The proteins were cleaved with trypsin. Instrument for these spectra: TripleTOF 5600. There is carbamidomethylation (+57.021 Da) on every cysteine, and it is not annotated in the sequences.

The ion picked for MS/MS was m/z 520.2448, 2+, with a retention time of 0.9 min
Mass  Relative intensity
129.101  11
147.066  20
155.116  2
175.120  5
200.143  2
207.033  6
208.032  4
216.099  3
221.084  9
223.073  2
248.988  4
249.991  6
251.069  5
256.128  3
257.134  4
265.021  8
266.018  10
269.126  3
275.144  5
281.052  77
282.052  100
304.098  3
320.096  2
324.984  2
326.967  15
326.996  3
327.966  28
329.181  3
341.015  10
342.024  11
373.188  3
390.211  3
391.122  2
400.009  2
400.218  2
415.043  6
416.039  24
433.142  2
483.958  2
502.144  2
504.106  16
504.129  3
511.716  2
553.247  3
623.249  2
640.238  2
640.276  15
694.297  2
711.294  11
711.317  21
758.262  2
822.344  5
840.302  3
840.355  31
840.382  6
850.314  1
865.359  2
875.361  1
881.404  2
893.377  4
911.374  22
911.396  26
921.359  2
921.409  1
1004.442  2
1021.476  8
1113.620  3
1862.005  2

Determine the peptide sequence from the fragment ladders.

The precursor at m/z 520.2448 with charge 2+ has a neutral mass of 1038.475 Da.

y ladder, read from the C-terminal end, beginning with water plus a proton (19.018):
y1 175.120: +156.102 = R
y3 390.211: +215.091 = tentatively N + T, or Q + S, order unknown
y4 553.247: +163.036 = M(+31.99)
y5 640.276: +87.029 = S
y6 711.317: +71.041 = A
y7 840.355: +129.038 = E
y8 911.396: +71.041 = A
Final y -> MH+: 128.09 = K

From the N-terminus, the b series, with one proton (1.007) as its origin:
b2 200.143: +199.136 = tentatively A + K, order unknown
b3 329.181: +129.038 = E
b4 400.218: +71.037 = A
b(n) 865.359: +465.141 = an unread stretch
Last b ion to whole peptide (MH+, less water): 156.11 = R

The steps fix KAEASM[Dioxidation]{215.091}R, where a mass stands for residues that they leave open.

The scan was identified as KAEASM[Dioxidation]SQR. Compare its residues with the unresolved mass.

The gap of 215.091 is SQ, calculated 215.091.
Calculated mass 1038.476 Da; observed 1038.475 Da.

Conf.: highly likely, 90%
Annotated peaks: 175.12 (y1); 200.14 (b2); 329.18 (b3); 373.19 (y3-NH3); 390.21 (y3); 400.22 (b4); 553.25 (y4); 623.25 (y5-NH3); 640.28 (y5); 694.30 (y6-NH3); 711.32 (y6); 822.34 (y7-H2O); 840.36 (y7); 865.36 (b8); 893.38 (y8-H2O); 911.40 (y8)